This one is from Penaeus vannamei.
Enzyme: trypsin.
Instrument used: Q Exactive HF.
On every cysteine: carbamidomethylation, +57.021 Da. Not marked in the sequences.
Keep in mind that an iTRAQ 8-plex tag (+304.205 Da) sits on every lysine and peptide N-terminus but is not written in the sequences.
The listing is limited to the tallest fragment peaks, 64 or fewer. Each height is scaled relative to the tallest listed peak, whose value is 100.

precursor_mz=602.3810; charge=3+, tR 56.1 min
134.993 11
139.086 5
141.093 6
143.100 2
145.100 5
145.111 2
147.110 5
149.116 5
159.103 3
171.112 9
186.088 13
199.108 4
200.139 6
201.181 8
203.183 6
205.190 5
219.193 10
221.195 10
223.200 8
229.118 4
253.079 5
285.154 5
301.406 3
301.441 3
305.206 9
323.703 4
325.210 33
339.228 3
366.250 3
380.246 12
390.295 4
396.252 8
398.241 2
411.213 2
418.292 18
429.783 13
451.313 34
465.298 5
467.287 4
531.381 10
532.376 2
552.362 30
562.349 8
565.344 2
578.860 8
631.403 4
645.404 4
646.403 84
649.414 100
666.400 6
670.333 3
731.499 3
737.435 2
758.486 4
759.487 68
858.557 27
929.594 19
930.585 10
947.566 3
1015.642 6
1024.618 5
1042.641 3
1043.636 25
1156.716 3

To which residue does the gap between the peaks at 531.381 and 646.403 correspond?
gap=115.022; residue=aspartate (D); residue mass=115.027

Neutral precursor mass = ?
Neutral mass = 3 × (m/z − 1.00728) = 1804.121 Da.

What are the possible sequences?
LLDIVANLPTK
Conf.: very strong, 99%

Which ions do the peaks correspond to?
171.11 -> internal VA | 186.09 -> internal AN | 199.11 -> internal PT | 229.12 -> internal LD | 285.15 -> internal VAN | 325.21 -> y3^2 | 390.30 -> a1 | 418.29 -> b1 | 451.31 -> y1 | 531.38 -> b2 | 552.36 -> y2 | 631.40 -> y3-H2O | 646.40 -> b3 | 649.41 -> y3 | 759.49 -> b4 | 858.56 -> b5 | 929.59 -> b6 | 947.57 -> y6 | 1015.64 -> a7 | 1043.64 -> b7 | 1156.72 -> b8

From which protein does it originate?
beta-N-acetylhexosaminidase (C7M84_017251, A0A423SKW6), residues 356 to 366 (shared; other genes: 1).